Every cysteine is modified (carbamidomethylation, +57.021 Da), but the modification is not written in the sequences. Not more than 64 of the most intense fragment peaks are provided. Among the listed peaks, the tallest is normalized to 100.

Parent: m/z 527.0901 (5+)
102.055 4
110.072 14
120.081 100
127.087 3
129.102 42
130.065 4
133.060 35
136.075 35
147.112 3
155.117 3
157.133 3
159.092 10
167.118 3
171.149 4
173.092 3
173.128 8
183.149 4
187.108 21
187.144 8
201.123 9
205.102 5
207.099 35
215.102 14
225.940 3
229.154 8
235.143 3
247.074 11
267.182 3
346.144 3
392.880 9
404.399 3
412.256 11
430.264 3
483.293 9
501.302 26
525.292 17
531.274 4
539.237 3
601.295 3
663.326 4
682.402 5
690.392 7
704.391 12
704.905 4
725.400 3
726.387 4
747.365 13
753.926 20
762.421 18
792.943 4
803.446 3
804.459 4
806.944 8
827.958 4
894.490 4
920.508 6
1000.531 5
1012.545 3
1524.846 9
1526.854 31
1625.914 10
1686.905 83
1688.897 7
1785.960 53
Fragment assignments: immonium F (120.081), y2 (133.060), immonium Y (136.075), internal TA (173.092), internal TV-CO (173.128), internal DV-CO (187.108), internal TV (201.123), internal DV (215.102), internal MD (247.074), b4-H2O (412.256), b4 (430.264), b5-H2O (483.293), b5 (501.302), b7 (747.365), y14^2 (762.421), y18^2 (1000.531), y15 (1686.905), y16 (1785.960)
Peptide call: KTVTAMDVVYALKRQGRTLYGFGG
Probability: 0.90
Molecular formula: C118H191N33O33S | Precursor error: +5.3 ppm | Neutral mass: 2630.414 Da

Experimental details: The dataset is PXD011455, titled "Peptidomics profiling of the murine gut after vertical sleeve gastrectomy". organism=Mus musculus. Recorded for this sample: extract: 80% acetonitrile supernatant, HLB solid phase extraction, reduced and alkylated peptides. No enzymatic digestion preceded the measurement of these peptides. MS used: Q Exactive.